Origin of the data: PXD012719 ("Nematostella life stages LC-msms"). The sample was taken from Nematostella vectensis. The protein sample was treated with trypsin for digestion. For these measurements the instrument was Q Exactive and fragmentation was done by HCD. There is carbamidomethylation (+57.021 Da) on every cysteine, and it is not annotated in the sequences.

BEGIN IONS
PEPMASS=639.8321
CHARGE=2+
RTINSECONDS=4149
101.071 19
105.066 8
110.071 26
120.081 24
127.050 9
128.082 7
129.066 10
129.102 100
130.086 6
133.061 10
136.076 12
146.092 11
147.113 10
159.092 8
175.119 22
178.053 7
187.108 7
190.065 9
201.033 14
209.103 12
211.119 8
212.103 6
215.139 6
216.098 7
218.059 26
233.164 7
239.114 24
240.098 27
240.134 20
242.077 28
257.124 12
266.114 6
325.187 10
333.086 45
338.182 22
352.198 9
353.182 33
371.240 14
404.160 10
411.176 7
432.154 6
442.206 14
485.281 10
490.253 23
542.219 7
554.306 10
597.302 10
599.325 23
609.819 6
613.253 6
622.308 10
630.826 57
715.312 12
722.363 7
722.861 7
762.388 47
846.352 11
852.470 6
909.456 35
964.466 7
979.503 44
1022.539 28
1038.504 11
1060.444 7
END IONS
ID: QQLFYNNPVR
Chance of being right: 99%
Formula: C58H87N17O16; Monoisotopic mass: 1277.6517 Da; Precursor error: -1.6 ppm; Intensity explained: 37%; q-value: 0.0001; From protein: Uncharacterized protein (NEMVEDRAFT_v1g158478, A7RGU8); Location: 93-102
Assigned peaks: 630.826 -> p-H2O++; 762.388 -> y6; 909.456 -> y7; 353.182 -> b3-NH3; 1022.539 -> y8; 240.098 -> b2-NH3; 239.114 -> b2-H2O; 120.081 -> imm(F); 599.325 -> y5; 175.119 -> y1; 101.071 -> a1; 371.240 -> y3; 257.124 -> b2; 136.076 -> imm(Y); 485.281 -> y4; 352.198 -> b3-H2O
Further peaks fit a co-eluting peptide: GCDVMSWHATN (2+), giving 133.061 -> y1; 218.059 -> b2; 333.086 -> b3; 432.154 -> b4; 442.206 -> y4; 715.312 -> y6; 846.352 -> y7; 1060.444 -> y9